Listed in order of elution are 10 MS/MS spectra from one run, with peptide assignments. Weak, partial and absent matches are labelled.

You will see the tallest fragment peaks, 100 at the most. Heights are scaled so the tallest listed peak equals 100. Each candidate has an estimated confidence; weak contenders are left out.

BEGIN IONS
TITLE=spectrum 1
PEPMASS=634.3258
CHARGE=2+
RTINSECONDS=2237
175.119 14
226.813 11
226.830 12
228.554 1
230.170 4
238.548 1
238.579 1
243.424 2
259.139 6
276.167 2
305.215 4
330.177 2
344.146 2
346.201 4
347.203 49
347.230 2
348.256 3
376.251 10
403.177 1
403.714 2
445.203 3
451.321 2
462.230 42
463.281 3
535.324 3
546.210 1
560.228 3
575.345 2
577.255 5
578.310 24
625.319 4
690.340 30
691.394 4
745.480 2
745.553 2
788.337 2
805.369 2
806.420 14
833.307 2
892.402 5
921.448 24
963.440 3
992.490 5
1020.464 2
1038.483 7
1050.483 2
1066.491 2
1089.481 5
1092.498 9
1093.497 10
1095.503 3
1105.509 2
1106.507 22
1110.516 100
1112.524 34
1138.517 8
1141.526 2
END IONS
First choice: (tmtpro)-ASDLDDATR (confidence 99%)
Modified residues: a TMTpro tag on the N-terminus
Theoretical neutral mass: 1266.6376 Da
Bonds covered: 8 of 8
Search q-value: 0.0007
Cleavage: one end was not made by the enzyme
Marked peaks: 175.119 y1 | 259.139 y2-NH3 | 276.167 y2 | 305.215 intact tag | 330.177 y3-NH3 | 344.146 internal DLD | 347.203 y3 | 348.256 a1 | 376.251 b1 | 445.203 y4-NH3 | 462.230 y4 | 463.281 b2 | 560.228 y5-NH3 | 577.255 y5 | 578.310 b3 | 625.319 precursor-H2O 2+ | 690.340 y6 | 691.394 b4 | 788.337 y7-NH3 | 805.369 y7 | 806.420 b5 | 892.402 y8 | 921.448 b6 | 992.490 b7

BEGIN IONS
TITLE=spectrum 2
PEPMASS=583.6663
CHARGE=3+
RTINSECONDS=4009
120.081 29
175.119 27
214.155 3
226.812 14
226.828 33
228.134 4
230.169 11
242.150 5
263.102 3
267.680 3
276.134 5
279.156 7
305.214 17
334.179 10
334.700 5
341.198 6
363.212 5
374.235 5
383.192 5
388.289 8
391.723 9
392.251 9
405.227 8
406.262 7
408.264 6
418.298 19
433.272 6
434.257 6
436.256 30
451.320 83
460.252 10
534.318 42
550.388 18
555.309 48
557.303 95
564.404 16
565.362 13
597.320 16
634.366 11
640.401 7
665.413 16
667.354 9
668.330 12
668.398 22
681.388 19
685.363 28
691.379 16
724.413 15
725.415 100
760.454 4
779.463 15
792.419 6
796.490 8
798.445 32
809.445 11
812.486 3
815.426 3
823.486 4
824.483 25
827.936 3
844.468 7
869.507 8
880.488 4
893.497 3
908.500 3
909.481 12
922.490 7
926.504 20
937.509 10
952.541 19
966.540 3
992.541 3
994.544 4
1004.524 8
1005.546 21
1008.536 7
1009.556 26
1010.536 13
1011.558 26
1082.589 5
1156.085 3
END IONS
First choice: (tmtpro)-TQFQAGFDVK(tmtpro) (confidence 99%)
Modified residues: a TMTpro tag on the N-terminus and a TMTpro tag on K10
Theoretical neutral mass: 1747.9754 Da
Bonds covered: 9 of 9
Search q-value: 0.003
Cleavage: one end was not made by the enzyme
Marked peaks: 120.081 imm(F) | 276.134 internal AGF | 305.214 intact tag | 406.262 b1 | 451.320 y1 | 534.318 b2 | 550.388 y2 | 665.413 y3 | 681.388 b3 | 792.419 b4-NH3 | 809.445 b4 | 812.486 y4 | 869.507 y5 | 880.488 b5 | 937.509 b6

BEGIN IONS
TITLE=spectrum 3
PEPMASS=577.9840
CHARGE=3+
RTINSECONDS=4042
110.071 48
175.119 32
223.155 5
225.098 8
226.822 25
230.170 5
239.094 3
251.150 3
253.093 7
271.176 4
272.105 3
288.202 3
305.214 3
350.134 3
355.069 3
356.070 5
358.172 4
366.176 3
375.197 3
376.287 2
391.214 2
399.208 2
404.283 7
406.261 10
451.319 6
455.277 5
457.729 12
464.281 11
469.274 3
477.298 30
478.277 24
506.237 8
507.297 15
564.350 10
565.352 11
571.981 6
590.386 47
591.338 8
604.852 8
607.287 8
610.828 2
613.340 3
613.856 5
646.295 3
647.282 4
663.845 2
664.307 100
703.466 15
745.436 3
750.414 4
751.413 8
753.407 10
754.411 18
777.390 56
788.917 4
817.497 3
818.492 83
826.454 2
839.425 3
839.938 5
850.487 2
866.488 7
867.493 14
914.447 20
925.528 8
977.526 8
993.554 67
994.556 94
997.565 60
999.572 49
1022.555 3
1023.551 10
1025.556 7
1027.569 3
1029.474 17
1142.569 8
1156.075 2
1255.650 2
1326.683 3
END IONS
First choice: (tmtpro)-TALIDHLGTMAER (confidence 75%); alternatively something unlisted (confidence 25%)
Marked peaks: 110.071 imm(H) | 175.119 y1 | 223.155 internal HL-CO | 225.098 internal DH-CO | 251.150 internal HL | 253.093 internal DH | 305.214 intact tag | 358.172 y3-NH3 | 366.176 internal IDH | 375.197 y3 | 406.261 b1 | 457.729 y8 2+ | 469.274 b6-H2O 2+ | 477.298 b2 | 478.277 b6 2+ | 506.237 y4 | 571.981 precursor-H2O 3+ | 590.386 b3 | 604.852 b9-H2O 2+ | 607.287 y5 | 613.856 b9 2+ | 646.295 y6-H2O | 647.282 y6-NH3 | 663.845 y12 2+ | 664.307 y6 | 703.466 b4 | 777.390 y7 | 818.492 b5 | 914.447 y8 | 1029.474 y9 | 1142.569 y10 | 1255.650 y11 | 1326.683 y12

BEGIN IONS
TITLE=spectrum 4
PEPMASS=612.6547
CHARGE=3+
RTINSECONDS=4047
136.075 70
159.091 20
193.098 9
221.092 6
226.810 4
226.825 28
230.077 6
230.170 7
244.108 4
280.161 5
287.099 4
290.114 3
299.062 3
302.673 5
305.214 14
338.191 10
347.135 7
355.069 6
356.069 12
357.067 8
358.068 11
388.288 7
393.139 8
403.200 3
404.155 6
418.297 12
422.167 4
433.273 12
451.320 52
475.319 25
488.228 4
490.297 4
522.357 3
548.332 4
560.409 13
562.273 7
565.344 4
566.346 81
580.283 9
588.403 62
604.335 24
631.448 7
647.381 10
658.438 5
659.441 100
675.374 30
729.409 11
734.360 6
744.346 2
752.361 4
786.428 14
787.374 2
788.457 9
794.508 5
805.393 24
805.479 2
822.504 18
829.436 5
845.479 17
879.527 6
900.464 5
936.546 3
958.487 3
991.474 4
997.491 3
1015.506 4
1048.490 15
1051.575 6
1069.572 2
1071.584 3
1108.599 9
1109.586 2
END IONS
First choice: (tmtpro)-QGNALGWAT(-h2o)AGGSGFR (confidence 50%); alternatively (tmtpro)-QGNALGWATAGGS(-h2o)GFR (confidence 30%); alternatively something unlisted (confidence 20%)
Marked peaks under the best match: 159.091 imm(W) | 305.214 intact tag | 403.200 y9 2+ | 433.273 b1 | 490.297 b2 | 562.273 y6-H2O | 580.283 y6 | 604.335 b3 | 647.381 a4 | 675.374 b4 | 734.360 y8 | 788.457 b5 | 805.393 y9 | 845.479 b6 | 991.474 y10 | 1048.490 y11

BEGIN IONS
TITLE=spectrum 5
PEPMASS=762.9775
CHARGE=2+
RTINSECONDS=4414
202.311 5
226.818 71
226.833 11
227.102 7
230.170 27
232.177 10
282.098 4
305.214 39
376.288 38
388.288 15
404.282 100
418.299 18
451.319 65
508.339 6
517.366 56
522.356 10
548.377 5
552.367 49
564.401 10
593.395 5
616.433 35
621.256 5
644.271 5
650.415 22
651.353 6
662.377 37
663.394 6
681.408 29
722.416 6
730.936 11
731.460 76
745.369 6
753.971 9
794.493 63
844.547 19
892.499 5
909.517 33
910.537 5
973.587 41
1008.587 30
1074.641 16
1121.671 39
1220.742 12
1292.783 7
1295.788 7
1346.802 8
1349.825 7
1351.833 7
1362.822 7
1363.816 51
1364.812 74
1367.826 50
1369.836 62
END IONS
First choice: (tmtpro)-VIVN(deam)LETK(tmtpro) (confidence 99%)
Modified residues: a TMTpro tag on the N-terminus, deamidation on N4 and a TMTpro tag on K8
Theoretical neutral mass: 1523.9420 Da
Bonds covered: 7 of 7
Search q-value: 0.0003
Marked peaks: 305.214 intact tag | 376.288 a1 | 404.282 b1 | 451.319 y1 | 517.366 b2 | 552.367 y2 | 616.433 b3 | 663.394 y3-H2O | 681.408 y3 | 731.460 b4 | 753.971 precursor-H2O 2+ | 794.493 y4 | 844.547 b5 | 892.499 y5-NH3 | 909.517 y5 | 973.587 b6 | 1008.587 y6 | 1074.641 b7 | 1121.671 y7

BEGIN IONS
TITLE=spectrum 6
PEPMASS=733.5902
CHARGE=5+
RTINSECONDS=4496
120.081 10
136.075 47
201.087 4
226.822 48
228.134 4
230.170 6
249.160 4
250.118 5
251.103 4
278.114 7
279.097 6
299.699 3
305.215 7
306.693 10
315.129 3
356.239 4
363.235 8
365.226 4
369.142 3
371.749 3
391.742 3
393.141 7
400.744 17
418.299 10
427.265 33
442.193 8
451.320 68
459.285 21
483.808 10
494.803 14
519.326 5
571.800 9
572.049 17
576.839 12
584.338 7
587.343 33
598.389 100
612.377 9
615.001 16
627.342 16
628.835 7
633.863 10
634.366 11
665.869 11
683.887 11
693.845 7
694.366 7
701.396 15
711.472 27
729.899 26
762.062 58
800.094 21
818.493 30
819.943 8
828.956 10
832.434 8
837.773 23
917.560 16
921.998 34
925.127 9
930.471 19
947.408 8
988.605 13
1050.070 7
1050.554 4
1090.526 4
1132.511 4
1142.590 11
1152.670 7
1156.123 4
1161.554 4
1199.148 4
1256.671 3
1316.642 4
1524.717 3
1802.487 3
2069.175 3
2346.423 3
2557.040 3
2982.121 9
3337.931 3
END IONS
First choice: (tmtpro)-IGHLQIADNPHRGEPGTGEINYDYLFK(tmtpro) at M+1 (confidence 99%)
Modified residues: a TMTpro tag on the N-terminus and a TMTpro tag on K27
Theoretical neutral mass: 3661.9138 Da
Bonds covered: 15 of 26
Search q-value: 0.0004
Marked peaks: 120.081 imm(F) | 136.075 imm(Y) | 228.134 internal IN | 250.118 internal NY-CO | 251.103 internal YD-CO | 278.114 internal NY | 279.097 internal YD | 299.699 y2 2+ | 305.215 intact tag | 306.693 b3 2+ | 356.239 y3 2+ | 363.235 b4 2+ | 393.141 internal NYD | 418.299 b1 | 427.265 b5 2+ | 442.193 internal PGTGE | 451.320 y1 | 483.808 b6 2+ | 519.326 b7 2+ | 576.839 b8 2+ | 598.389 y2 | 612.377 b3 | 615.001 b14 3+ | 633.863 b9 2+ | 634.366 b9 2+ iso1 | 711.472 y3 | 762.062 b19 3+ | 837.773 b21 3+ | 921.998 b14 2+ | 930.471 b23 3+ | 1142.590 b19 2+ | 1152.670 b8

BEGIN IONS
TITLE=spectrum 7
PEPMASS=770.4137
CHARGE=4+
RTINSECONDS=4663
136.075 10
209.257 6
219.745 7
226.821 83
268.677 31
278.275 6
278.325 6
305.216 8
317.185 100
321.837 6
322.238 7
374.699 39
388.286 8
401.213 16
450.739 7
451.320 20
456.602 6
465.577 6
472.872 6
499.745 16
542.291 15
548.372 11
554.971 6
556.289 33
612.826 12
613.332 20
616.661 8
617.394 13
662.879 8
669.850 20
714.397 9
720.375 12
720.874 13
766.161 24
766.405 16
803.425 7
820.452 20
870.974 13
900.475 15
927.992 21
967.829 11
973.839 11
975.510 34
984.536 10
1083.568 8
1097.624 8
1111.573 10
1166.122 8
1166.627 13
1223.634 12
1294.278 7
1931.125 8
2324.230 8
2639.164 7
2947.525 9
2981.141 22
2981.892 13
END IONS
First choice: (tmtpro)-RGN(deam)DYSILNTVSENLTYK(tmtpro)PER (confidence 98%)
Modified residues: a TMTpro tag on the N-terminus, deamidation on N3 and a TMTpro tag on K18
Theoretical neutral mass: 3077.6279 Da
Bonds covered: 10 of 20
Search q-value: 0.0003
Marked peaks: 136.075 imm(Y) | 305.216 intact tag | 317.185 b3 2+ | 374.699 b4 2+ | 401.213 y3 | 499.745 b6 2+ | 556.289 b7 2+ | 612.826 b8 2+ | 662.879 y8 2+ | 669.850 b9 2+ | 720.375 b10 2+ | 720.874 b10 2+ iso1 | 766.161 precursor-NH3 4+ | 766.405 precursor-NH3 4+ iso1 | 820.452 y11 2+ | 870.974 y12 2+ | 927.992 y13 2+ | 984.536 y14 2+ | 1083.568 a7 | 1097.624 y6 | 1111.573 b7 | 1166.122 y17 2+ | 1166.627 y17 2+ iso1 | 1223.634 y18 2+

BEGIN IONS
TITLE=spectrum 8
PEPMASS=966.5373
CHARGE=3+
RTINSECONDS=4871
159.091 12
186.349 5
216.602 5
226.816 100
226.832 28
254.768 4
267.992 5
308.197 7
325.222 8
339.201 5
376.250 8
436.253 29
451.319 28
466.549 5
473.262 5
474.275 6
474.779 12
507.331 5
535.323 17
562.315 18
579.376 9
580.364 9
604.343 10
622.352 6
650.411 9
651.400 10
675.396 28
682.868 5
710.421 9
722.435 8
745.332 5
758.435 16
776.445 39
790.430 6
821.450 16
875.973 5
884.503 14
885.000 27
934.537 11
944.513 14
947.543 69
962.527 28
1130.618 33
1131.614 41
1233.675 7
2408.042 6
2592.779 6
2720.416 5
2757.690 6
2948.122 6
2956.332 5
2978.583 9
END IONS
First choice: (tmtpro)-AGEITWPAPPIQVSAQPQAAQ(deam)K(tmtpro) (confidence 95%)
Modified residues: a TMTpro tag on the N-terminus, deamidation on Q21 and a TMTpro tag on K22
Theoretical neutral mass: 2896.5944 Da
Bonds covered: 12 of 21
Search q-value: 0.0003
Marked peaks: 159.091 imm(W) | 308.197 internal PPI | 339.201 internal PIQ | 376.250 b1 | 436.253 internal PPIQ | 451.319 y1 | 474.275 y6 2+ | 535.323 internal PPIQV | 562.315 b3 | 580.364 y2 | 604.343 internal PAPPIQ | 622.352 internal PPIQVS | 651.400 y3 | 675.396 b4 | 722.435 y4 | 758.435 b5-H2O | 776.445 b5 | 875.973 y14-NH3 2+ | 884.503 y14 2+ | 885.000 y14 2+ iso1 | 934.537 a6 | 944.513 b6-H2O | 947.543 y6 | 962.527 b6 | 1130.618 b8 | 1131.614 b8 iso1 | 1233.675 y9

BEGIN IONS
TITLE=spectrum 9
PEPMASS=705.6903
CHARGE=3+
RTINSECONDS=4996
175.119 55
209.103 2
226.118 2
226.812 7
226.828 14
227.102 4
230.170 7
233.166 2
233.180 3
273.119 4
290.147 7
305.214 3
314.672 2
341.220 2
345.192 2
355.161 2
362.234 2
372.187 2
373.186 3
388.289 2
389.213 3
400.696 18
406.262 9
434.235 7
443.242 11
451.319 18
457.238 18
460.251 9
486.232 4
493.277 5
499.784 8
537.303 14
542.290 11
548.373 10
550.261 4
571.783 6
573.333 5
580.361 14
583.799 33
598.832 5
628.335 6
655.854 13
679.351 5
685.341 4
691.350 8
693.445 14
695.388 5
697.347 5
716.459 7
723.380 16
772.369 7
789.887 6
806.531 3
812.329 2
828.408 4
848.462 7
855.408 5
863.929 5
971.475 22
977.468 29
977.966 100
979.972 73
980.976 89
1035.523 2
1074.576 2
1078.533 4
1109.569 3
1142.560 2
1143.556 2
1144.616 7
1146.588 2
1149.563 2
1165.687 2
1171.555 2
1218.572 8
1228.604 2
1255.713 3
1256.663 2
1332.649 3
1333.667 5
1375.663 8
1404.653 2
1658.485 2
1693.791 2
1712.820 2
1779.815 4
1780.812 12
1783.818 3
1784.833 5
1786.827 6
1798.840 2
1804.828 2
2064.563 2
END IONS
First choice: (tmtpro)-TMWPEAGAPGAFIAVDR, carrying a sodium ion in place of a proton (+21.982 Da) at an undetermined site (confidence 90%)
Marked peaks: 175.119 y1 | 226.118 internal GAP | 273.119 y2-NH3 | 290.147 y2 | 305.214 intact tag | 372.187 y3-NH3 | 373.186 internal PGAF | 389.213 y3 | 406.262 b1 | 460.251 y4 | 537.303 b2 | 573.333 y5 | 695.388 a3 | 723.380 b3 | 789.887 y15 2+ | 848.462 y8 | 855.408 y16 2+ | 1144.616 y12 | 1375.663 y14-NH3

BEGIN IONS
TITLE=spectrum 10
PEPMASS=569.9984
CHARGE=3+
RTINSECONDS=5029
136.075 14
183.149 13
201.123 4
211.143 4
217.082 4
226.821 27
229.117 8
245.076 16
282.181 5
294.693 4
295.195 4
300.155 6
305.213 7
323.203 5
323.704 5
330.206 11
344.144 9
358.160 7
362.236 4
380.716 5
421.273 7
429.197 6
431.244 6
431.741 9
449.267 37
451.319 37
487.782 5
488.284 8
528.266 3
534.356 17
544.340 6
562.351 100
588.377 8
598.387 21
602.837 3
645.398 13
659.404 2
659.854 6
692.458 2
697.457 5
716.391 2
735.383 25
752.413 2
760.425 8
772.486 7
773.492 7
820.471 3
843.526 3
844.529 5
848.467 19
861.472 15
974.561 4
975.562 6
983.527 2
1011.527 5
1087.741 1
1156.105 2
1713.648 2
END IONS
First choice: (tmtpro)-ISDDLYVFK(tmtpro) (confidence 85%); alternatively something unlisted (confidence 15%)
Modified residues: a TMTpro tag on the N-terminus and a TMTpro tag on K9
Theoretical neutral mass: 1706.9740 Da
Bonds covered: 5 of 8
Marked peaks: 136.075 imm(Y) | 305.213 intact tag | 344.144 internal DDL | 451.319 y1 | 598.387 y2 | 697.457 y3 | 735.383 b4 | 820.471 a5 | 848.467 b5 | 1011.527 b6

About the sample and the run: Enzyme used for proteolysis: trypsin. The instrument was Orbitrap Fusion Lumos.